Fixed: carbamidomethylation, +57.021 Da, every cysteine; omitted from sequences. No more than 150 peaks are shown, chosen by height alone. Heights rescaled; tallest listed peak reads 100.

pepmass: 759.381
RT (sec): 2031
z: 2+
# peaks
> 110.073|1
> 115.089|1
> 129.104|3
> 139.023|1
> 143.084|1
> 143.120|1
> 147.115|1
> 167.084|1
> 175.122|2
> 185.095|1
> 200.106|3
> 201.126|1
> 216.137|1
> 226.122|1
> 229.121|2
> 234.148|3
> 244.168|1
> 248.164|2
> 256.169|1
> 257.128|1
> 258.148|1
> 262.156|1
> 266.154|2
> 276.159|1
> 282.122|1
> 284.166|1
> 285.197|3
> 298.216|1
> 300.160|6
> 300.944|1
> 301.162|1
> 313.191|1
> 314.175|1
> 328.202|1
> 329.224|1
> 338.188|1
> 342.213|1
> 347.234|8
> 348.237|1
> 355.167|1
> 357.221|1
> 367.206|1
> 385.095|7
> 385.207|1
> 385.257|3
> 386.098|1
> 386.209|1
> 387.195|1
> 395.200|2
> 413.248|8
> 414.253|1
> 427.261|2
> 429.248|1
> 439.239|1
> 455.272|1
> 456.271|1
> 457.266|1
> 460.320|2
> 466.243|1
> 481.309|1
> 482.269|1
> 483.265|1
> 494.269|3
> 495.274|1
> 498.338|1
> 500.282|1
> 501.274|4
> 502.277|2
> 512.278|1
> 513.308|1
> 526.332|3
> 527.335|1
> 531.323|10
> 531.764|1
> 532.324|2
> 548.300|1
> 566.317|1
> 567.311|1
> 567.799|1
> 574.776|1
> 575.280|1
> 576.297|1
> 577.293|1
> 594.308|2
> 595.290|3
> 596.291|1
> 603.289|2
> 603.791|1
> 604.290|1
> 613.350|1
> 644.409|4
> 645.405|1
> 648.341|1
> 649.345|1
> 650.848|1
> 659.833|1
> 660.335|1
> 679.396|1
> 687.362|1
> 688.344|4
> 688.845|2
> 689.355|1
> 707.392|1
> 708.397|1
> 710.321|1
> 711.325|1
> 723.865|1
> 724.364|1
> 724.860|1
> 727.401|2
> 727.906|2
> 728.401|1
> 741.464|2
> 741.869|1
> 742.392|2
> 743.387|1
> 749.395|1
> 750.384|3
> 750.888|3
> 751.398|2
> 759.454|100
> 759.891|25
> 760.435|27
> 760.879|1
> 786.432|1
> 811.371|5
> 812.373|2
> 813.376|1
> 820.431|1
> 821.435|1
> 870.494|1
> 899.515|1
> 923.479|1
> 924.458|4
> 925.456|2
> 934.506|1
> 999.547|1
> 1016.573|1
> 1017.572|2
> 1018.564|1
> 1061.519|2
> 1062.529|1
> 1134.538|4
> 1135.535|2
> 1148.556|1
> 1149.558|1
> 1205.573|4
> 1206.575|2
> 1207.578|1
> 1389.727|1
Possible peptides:
1. AAGIGSHITDEQYR - high, 99%
Modified residues: none | Elemental formula: C64H100N20O23 | Backbone bonds with an ion: 13 of 13 | Protein's organism: Brochothrix thermosphacta
Peaks accounted for: 110.073: imm(H); 115.089: a2; 143.084: b2; 175.122: y1; 200.106: b3; 258.148: internal IGS; 282.122: internal GSH; 285.197: a4; 313.191: b4; 338.188: y2; 439.239: b6-H2O; 466.243: y3; 566.317: a7; 574.776: y9 2+; 575.280: y9 2+ M+1; 576.297: b7-H2O; 594.308: b7; 595.290: y4; 596.291: y4 M+1; 603.289: y10 2+; 603.791: y10 2+ M+1; 604.290: y10 2+ M+2; 659.833: y11 2+; 660.335: y11 2+ M+1; 679.396: a8; 688.344: y12 2+; 688.845: y12 2+ M+1; 707.392: b8; 708.397: b8 M+1; 710.321: y5; 711.325: y5 M+1; 723.865: y13 2+; 724.364: y13 2+ M+1; 724.860: y13 2+ M+2; 750.384: parent-H2O 2+; 750.888: parent-H2O 2+ M+1; 811.371: y6; 812.373: y6 M+1; 813.376: y6 M+2; 923.479: b10; 924.458: y7; 925.456: y7 M+1; 1061.519: y8; 1062.529: y8 M+1; 1148.556: y9; 1149.558: y9 M+1; 1205.573: y10; 1206.575: y10 M+1; 1207.578: y10 M+2
Probable co-eluting peptide: KAQQQLATFPQEK (2+), giving 147.115: y1; 276.159: y2; 328.202: b3; 501.274: y4; 648.341: y5; 749.395: y6; 820.431: y7; 1016.573: b9

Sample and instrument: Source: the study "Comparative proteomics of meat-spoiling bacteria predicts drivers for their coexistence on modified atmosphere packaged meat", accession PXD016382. Sample details: material: bacterial cells; medium: meat simulation medium; time: exponential growth phase. Proteolytic enzyme: trypsin. Instrument and fragmentation method: Q Exactive HF-X, HCD.